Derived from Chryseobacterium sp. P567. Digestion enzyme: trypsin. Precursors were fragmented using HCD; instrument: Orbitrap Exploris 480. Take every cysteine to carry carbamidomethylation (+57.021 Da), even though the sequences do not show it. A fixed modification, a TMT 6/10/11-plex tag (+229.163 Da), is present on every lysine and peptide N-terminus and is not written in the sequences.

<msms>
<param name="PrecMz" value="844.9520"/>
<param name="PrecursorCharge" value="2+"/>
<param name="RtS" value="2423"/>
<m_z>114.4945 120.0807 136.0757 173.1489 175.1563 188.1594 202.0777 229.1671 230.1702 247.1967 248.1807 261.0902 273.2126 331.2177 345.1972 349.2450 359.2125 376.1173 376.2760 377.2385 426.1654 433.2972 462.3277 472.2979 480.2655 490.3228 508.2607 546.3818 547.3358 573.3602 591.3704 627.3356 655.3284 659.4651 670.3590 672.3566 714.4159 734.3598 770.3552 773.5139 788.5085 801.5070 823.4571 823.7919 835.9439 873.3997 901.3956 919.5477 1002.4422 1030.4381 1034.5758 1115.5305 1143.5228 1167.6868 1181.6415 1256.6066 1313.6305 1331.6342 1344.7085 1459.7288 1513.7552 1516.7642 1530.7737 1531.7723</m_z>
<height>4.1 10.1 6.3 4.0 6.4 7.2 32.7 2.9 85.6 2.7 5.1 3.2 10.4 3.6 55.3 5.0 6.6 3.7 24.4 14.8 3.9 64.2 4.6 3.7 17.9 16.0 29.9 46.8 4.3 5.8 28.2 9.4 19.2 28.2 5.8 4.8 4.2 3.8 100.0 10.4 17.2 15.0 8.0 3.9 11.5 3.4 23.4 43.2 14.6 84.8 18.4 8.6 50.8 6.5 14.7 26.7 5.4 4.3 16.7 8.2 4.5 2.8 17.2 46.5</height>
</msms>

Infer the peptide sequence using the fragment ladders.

The precursor, m/z 844.9520 with charge state 2+, has neutral mass 1687.889 Da.

Take water plus a proton (19.018) as the start and read the y series from the C-terminus:
y1 376.2760: +357.2582 = K(+229.16)
y2 433.2972: +57.0212 = G
y3 546.3818: +113.0846 = L/I
y4 659.4651: +113.0833 = L/I
y5 788.5085: +129.0434 = E
y6 919.5477: +131.0392 = M
y7 1034.5758: +115.0281 = D
y8 1181.6415: +147.0657 = F
y9 1344.7085: +163.0670 = Y
Gap between the last y ion and the whole peptide (MH+): 344.19 = D with the terminal +229.16

Reading from the N-terminal end, the b series starts at a proton (1.007):
b1 345.1972: +344.1899 = D with the terminal +229.16
b2 508.2607: +163.0635 = Y
b3 655.3284: +147.0677 = F
b4 770.3552: +115.0268 = D
b5 901.3956: +131.0404 = M
b6 1030.4381: +129.0425 = E
b7 1143.5228: +113.0847 = L/I
b8 1256.6066: +113.0838 = L/I
b9 1313.6305: +57.0239 = G
How far from the last b ion to MH+ minus water? 357.26 = K(+229.16)

The peptide in the match is DYFDMEIIGK, at 1687.890 Da by calculation. The steps do not tell L from I, so the letters chosen there are not shown by the ladders.

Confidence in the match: confident
Annotated peaks: y1 (376.28), y2 (433.30), y3 (546.38), y4 (659.47), y5 (788.51), y6 (919.55), y7 (1034.58), y8 (1181.64), y9 (1344.71), b1 (345.20), b2 (508.26), b3 (655.33), b4 (770.36), b5 (901.40), b6 (1030.44), b7 (1143.52), b8 (1256.61), b9 (1313.63), a2 (480.27), a3 (627.34), a5 (873.40), a6 (1002.44), a7 (1115.53), precursor-H2O++ (835.94), ME internal (261.09), DME internal (376.12), YFD internal (426.17), immonium F (120.08), immonium Y (136.08), tag ion (230.17)